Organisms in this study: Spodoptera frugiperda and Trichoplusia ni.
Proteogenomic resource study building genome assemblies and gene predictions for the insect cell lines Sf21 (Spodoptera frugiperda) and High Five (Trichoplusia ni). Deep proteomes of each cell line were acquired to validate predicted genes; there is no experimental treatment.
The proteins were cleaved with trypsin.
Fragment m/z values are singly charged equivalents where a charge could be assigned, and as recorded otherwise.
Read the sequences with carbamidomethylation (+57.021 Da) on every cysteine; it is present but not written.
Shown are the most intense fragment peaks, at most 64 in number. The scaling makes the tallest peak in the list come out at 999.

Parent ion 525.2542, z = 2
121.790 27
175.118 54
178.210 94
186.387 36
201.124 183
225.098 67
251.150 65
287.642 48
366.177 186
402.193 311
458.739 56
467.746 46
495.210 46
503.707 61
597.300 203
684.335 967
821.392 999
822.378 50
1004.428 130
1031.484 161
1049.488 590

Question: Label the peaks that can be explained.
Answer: 175.118: y1, 597.300: y5, 684.335: y6, 821.392: y7, 467.746: y8 2+, 366.177: b3, 402.193: y7-H2O 2+, 458.739: y8-H2O 2+, 201.124: a2, 225.098: int HS, 251.150: int LH

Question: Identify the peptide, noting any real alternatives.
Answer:
* DLHSSTYAR 0.99

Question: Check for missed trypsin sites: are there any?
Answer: Missed sites: 0.